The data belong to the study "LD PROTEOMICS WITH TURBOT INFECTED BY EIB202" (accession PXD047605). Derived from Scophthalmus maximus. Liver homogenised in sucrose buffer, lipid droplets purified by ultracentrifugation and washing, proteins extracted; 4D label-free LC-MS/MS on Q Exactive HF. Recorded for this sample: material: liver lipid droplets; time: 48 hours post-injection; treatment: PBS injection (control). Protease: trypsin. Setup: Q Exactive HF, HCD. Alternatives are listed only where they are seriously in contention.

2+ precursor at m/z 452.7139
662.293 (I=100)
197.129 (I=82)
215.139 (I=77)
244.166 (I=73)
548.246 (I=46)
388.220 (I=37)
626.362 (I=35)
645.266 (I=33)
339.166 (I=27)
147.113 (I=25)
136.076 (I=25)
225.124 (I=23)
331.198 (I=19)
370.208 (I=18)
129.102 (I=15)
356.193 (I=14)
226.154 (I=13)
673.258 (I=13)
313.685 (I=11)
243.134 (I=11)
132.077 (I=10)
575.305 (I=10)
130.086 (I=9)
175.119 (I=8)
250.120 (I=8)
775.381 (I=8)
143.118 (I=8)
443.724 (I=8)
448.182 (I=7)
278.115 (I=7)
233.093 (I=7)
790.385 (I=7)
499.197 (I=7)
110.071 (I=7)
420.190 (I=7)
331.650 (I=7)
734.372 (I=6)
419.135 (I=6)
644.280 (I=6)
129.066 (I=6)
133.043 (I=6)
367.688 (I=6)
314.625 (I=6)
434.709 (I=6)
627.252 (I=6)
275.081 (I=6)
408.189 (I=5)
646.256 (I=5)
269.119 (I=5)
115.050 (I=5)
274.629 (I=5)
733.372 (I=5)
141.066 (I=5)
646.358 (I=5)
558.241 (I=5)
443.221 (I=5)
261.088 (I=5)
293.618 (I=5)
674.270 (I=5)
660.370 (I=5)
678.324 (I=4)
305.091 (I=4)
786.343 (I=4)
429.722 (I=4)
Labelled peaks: 129.102 -> y1-18, 130.086 -> y1-17, 133.043 -> imm C(cam), 147.113 -> y1, 215.139 -> a2, 225.124 -> b2-18, 226.154 -> y2-18, 243.134 -> b2, 244.166 -> y2, 274.629 -> y5^2+, 275.081 -> int NC[+57.0215], 305.091 -> int C[+57.0215]GS, 331.198 -> y3, 331.650 -> y6^2+, 339.166 -> b3-18, 370.208 -> y4-18, 388.220 -> y4, 419.135 -> int NC[+57.0215]GS, 499.197 -> b4-18, 548.246 -> y5, 644.280 -> y6-18, 645.266 -> y6-17, 662.293 -> y6, 775.381 -> y7
Sequence: ELNC[+57.0215]GSPK
Posterior probability: 99%
Alternative assignments: n/a
Modifications: carbamidomethylation on C4 | Elemental formula: C36H61N11O14S | Monoisotopic mass: 903.4120 Da | Mass error: +1.4 ppm | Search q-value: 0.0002 | Neutral mass: 903.413 Da | Order not shown by the fragments: none